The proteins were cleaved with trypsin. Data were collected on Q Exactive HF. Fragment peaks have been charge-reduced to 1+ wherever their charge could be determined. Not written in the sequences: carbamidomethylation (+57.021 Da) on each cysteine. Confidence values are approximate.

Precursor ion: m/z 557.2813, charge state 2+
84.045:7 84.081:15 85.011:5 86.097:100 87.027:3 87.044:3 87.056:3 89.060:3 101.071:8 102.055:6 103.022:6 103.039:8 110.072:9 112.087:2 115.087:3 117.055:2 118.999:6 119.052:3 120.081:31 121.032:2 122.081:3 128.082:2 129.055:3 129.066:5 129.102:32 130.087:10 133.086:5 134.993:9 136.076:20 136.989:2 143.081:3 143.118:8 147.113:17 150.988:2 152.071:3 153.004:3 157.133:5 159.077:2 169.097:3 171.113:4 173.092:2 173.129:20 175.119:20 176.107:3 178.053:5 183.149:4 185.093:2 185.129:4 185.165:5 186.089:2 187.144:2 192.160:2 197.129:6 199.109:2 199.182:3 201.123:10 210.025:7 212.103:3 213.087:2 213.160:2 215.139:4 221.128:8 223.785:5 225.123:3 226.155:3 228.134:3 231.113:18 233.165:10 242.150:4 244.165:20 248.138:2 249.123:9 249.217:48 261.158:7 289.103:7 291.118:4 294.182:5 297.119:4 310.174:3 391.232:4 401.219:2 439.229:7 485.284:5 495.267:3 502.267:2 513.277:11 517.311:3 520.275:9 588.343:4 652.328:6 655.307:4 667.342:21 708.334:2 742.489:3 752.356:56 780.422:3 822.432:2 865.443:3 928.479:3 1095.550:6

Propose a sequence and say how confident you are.
FTIPTDYTR - 0.98

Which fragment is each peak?
175.119 [y1]; 439.229 [y3]; 655.307 [y5]; 752.356 [y6]; 865.443 [y7]; 249.123 [b2]; 231.113 [b2-H2O]; 221.128 [a2]; 86.097 [Imm-L/I]; 112.087 [Imm-R-NH3]; 120.081 [Imm-F]; 136.076 [Imm-Y]